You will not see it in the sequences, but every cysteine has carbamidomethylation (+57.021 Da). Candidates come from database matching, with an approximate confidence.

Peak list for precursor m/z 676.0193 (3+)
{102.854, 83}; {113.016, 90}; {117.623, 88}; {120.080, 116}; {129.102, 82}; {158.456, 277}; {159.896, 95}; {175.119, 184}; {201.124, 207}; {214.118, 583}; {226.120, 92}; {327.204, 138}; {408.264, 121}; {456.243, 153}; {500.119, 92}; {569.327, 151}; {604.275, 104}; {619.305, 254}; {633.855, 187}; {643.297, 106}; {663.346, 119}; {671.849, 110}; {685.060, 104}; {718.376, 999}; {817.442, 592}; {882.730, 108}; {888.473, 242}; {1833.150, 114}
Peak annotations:
ion	m/z
y1	175.119
int. TV	201.124
b2	214.118
int. PQ	226.120
b3	327.204
b4	456.243
b5	569.327
y5	619.305
y12-NH3(2+)	663.346
y12(2+)	671.849
y6	718.376
y7	817.442
y8	888.473
Suggested sequence: VNIEIDPQTQAVVDTVER - 0.99
Monoisotopic mass: 2025.0378 Da
Explained intensity: 68%
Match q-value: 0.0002
From protein: Riboflavin synthase (ribC, P0AFU8)
Observed mass: 2025.036 Da

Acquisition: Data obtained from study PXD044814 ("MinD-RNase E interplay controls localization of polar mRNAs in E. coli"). Sample: Escherichia coli. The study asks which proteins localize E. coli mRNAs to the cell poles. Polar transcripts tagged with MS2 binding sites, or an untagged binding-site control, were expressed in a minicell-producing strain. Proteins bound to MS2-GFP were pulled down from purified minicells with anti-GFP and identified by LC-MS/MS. Experimental condition: strain: chi1488 (minicell-producing); material: minicells (cell poles); extract: anti-GFP pull-down of MS2-GFP-bound RNA, on-bead tryptic digest. The protein sample was treated with trypsin for digestion. Acquisition instrument: Q Exactive Plus. Charge deconvolution was applied to those fragments whose charge was readable.